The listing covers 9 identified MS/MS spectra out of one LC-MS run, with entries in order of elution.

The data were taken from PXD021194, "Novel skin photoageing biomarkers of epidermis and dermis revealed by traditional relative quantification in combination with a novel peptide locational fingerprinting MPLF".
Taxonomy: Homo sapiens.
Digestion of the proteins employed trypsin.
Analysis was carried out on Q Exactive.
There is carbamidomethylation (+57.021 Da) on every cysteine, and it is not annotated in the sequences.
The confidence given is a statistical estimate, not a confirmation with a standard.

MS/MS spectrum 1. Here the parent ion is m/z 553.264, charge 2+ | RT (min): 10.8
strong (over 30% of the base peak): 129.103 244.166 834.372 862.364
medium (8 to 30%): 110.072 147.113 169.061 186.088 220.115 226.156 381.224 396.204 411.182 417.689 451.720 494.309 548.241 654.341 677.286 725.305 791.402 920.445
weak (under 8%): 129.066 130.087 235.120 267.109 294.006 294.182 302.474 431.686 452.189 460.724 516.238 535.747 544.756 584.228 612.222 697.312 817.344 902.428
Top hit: GQEHCLHPK 0.99
Cleavages seen: 7 of 8 | Source protein: C-X-C motif chemokine 14 (CXCL14, O95715)
Marked peaks: 110.072: imm. H, 129.103: y1-H2O, 130.087: y1-NH3, 147.113: y1, 169.061: b2-NH3, 186.088: b2, 226.156: y2-H2O, 235.120: internal HP, 244.166: y2, 267.109: internal EH, 381.224: y3, 396.204: y6(2+), 411.182: internal HCL, 431.686: b7(2+), 451.720: y7-H2O(2+), 452.189: b4, 460.724: y7(2+), 494.309: y4, 516.238: y8-NH3(2+), 544.756: p-NH3(2+), 548.241: internal HCLH, 584.228: a5, 612.222: b5, 654.341: y5, 697.312: a6, 725.305: b6, 791.402: y6, 834.372: a7, 862.364: b7, 902.428: y7-H2O, 920.445: y7

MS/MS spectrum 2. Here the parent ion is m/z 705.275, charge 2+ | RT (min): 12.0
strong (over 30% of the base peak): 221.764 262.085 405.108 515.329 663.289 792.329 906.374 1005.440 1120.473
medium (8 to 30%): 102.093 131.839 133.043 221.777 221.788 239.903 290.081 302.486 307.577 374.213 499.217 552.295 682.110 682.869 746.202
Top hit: CEDVNECEAQR 0.99
Cleavages seen: 6 of 10 | Source protein: Fibulin-2 (FBLN2, P98095)
Marked peaks: 133.043: a1, 262.085: a2, 290.081: b2, 374.213: y3, 405.108: b3, 663.289: y5, 792.329: y6, 906.374: y7, 1005.440: y8, 1120.473: y9

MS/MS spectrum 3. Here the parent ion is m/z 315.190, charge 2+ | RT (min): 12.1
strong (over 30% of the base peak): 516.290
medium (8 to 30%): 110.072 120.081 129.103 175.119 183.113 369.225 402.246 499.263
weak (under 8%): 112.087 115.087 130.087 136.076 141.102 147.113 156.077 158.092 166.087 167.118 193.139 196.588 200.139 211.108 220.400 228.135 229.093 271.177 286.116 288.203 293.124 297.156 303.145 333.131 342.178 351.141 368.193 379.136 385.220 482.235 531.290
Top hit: LGGGGLR 0.95
Cleavages seen: 4 of 6 | Source protein: RNA-binding protein MEX3A (MEX3A, A1L020)
Marked peaks: 112.087: imm. R-NH3, 158.092: y1-NH3, 175.119: y1, 200.139: a3, 228.135: b3, 229.093: internal GGGG, 271.177: y2-NH3, 288.203: y2, 342.178: b5, 385.220: y4-NH3, 402.246: y4, 499.263: y6-NH3, 516.290: y6

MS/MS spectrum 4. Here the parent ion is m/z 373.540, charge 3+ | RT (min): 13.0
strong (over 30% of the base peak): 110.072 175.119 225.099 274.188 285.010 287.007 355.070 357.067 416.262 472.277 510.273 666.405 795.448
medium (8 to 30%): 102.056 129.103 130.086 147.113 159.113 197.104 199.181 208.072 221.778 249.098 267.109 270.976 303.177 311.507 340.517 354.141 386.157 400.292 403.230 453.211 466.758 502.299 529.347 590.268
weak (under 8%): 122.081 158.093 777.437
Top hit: VSHEHLLQR 0.99
Cleavages seen: 8 of 8 | Source protein: Macrophage receptor MARCO (MARCO, Q9UEW3)
Marked peaks: 102.056: imm. E, 110.072: imm. H, 158.093: y1-NH3, 159.113: a2, 175.119: y1, 303.177: y2, 311.507: y7(3+), 340.517: y8(3+), 354.141: internal SHE, 416.262: y3, 453.211: b4, 466.758: y7(2+), 510.273: y8(2+), 529.347: y4, 590.268: b5, 666.405: y5, 777.437: y6-H2O, 795.448: y6

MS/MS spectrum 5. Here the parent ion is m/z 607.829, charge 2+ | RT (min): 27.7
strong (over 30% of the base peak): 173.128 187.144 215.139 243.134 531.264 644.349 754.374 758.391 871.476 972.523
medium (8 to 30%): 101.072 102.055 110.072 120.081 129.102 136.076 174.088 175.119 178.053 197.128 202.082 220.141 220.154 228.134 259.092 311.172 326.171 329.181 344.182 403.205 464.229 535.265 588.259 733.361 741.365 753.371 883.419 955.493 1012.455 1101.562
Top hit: LETLNLQNNR 0.99
Cleavages seen: 8 of 9 | Source protein: Podocan (PODN, Q7Z5L7)
Marked peaks: 101.072: imm. Q, 102.055: imm. E, 175.119: y1, 215.139: a2, 228.134: internal LN, 243.134: b2, 311.172: internal TLN-H2O, 326.171: b3-H2O, 329.181: internal TLN, 344.182: b3, 403.205: y3, 531.264: y4, 644.349: y5, 741.365: y6-NH3, 758.391: y6, 871.476: y7, 955.493: y8-NH3, 972.523: y8, 1101.562: y9

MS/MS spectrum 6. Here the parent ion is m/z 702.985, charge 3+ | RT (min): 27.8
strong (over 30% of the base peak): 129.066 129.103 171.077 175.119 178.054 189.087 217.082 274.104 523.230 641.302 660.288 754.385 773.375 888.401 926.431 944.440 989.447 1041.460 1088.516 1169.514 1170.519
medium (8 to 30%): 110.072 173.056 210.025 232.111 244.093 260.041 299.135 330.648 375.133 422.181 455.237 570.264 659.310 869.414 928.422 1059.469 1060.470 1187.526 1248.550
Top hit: KCVDINECVTDLHTCSR 0.99
Cleavages seen: 9 of 16 | Source protein: Isoform 2 of Fibulin-2 (FBLN2, P98095-2)
Marked peaks: 110.072: imm. H, 175.119: y1, 330.648: y5(2+), 375.133: internal CVD, 422.181: y3, 523.230: y4, 660.288: y5, 773.375: y6, 888.401: y7, 989.447: y8, 1088.516: y9, 1248.550: y10

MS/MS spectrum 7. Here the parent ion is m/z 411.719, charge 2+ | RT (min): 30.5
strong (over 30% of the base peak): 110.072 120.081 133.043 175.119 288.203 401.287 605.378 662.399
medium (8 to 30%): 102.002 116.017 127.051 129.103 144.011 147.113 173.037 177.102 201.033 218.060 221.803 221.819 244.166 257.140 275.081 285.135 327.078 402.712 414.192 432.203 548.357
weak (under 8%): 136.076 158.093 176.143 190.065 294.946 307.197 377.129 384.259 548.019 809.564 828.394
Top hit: CGGFLIR 0.98
Cleavages seen: 6 of 6
Marked peaks: 120.081: imm. F, 133.043: a1, 158.093: y1-NH3, 175.119: y1, 190.065: a2, 218.060: b2, 275.081: b3, 288.203: y2, 384.259: y3-NH3, 401.287: y3, 402.712: p-H2O(2+), 548.357: y4, 605.378: y5, 662.399: y6

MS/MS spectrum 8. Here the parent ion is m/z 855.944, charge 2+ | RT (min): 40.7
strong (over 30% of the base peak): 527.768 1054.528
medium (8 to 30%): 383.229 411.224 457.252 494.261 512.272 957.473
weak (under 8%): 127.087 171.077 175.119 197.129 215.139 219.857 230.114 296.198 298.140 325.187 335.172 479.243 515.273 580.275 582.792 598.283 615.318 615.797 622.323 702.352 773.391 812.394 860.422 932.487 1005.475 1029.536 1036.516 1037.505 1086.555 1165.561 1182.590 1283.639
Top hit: KQGSQAGPGPQLAQGMR 0.85
Cleavages seen: 5 of 16 | Source protein: Dynein axonemal assembly factor 8 (DNAAF8, Q8IYS4)
Marked peaks: 175.119: y1, 479.243: y9(2+), 527.768: y10(2+), 957.473: y9, 1036.516: b11, 1037.505: y10-NH3, 1054.528: y10, 1165.561: y12-NH3, 1182.590: y12

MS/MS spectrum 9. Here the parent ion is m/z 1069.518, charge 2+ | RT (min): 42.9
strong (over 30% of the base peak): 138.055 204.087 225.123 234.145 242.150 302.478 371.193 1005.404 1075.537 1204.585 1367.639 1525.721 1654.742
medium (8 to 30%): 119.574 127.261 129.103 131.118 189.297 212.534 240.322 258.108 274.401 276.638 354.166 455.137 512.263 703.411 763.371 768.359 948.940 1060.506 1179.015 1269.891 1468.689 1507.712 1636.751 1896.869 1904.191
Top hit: LQELEGTYEENERALESK 0.99
Cleavages seen: 10 of 17 | Source protein: Laminin subunit beta-2 (LAMB2, P55268)
Marked peaks: 129.103: y1-H2O, 225.123: b2-NH3, 234.145: y2, 242.150: b2, 258.108: internal QE, 354.166: b3-NH3, 371.193: b3, 703.411: y6, 763.371: y13(2+), 948.940: y16(2+), 1060.506: p-H2O(2+), 1075.537: y9, 1204.585: y10, 1367.639: y11, 1468.689: y12, 1507.712: y13-H2O, 1525.721: y13, 1636.751: y14-H2O, 1654.742: y14, 1896.869: y16